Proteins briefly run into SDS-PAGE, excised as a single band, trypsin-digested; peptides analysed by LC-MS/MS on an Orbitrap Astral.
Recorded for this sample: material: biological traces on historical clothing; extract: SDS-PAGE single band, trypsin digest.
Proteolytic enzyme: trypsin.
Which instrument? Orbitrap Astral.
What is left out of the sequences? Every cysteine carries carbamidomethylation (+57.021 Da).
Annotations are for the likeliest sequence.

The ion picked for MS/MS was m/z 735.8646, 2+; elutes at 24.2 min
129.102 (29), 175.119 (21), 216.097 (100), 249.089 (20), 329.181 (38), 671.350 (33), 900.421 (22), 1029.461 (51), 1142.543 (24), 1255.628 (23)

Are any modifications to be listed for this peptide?
None.

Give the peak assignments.
175.119: y1; 671.350: y5; 900.421: y7; 1029.461: y8; 1142.543: y9; 1255.628: y10; 216.097: b2; 329.181: b3

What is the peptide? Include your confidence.
SQLLENDYGYIR
Match confidence: 0.99

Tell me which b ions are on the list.
b2 and b3.

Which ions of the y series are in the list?
y1, y5, y7, y8, y9 and y10.